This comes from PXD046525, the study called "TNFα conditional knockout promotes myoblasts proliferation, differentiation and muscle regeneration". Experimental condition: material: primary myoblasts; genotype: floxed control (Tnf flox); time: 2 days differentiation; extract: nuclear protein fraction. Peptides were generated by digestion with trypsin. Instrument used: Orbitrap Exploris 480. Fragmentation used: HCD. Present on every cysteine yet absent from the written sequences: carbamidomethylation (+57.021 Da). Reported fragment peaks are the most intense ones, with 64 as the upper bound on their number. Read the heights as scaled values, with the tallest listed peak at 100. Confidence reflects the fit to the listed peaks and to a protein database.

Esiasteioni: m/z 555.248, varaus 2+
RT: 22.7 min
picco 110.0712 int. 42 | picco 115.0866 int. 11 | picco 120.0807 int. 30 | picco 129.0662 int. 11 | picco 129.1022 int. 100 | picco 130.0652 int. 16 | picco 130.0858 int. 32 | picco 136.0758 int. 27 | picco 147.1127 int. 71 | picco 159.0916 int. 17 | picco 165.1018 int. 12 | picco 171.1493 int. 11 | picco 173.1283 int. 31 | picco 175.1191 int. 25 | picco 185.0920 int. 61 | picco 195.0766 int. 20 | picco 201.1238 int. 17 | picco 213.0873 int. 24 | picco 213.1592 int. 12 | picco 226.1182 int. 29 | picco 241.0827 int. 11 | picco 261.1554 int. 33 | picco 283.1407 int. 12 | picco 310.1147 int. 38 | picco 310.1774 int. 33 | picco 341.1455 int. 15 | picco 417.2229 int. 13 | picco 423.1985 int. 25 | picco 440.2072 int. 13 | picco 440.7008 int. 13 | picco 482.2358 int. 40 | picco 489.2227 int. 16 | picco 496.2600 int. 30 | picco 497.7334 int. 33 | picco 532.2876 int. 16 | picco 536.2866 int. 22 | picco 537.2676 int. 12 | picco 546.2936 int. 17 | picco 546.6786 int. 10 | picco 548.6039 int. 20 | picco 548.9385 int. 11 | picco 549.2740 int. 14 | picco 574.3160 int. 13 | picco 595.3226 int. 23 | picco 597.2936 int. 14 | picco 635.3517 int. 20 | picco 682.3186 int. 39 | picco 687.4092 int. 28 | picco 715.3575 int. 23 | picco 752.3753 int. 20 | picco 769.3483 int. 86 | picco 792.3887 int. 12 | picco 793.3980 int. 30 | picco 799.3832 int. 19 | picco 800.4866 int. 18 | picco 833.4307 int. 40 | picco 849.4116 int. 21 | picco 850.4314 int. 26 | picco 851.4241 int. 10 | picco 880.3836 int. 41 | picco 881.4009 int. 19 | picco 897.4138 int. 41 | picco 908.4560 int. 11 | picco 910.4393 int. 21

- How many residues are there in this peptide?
  Residue count: 9.

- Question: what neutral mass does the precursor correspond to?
  Multiplying (m/z − 1.00728) by 2 gives a neutral mass of 1108.481 Da.

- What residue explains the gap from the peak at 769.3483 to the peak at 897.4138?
  Here the gap is 128.0655, a match for glutamine (Q) with its residue mass of 128.0586.

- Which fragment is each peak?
  147.1127 y1 | 310.1774 y2 | 496.2600 y3 | 682.3186 y5 | 769.3483 y6 | 897.4138 y7 | 497.7334 y8++ | 213.0873 b2 | 341.1455 b3 | 129.1022 y1-H2O | 130.0858 y1-NH3 | 880.3836 y7-NH3 | 440.2072 y7-H2O++ | 440.7008 y7-NH3++ | 489.2227 y8-NH3++ | 195.0766 b2-H2O | 185.0920 a2 | 136.0758 Imm-Y | 159.0916 Imm-W

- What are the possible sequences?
  DPQSGEWYK [99%]

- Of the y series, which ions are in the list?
  y1, y2, y3, y5, y6, y7 and y8.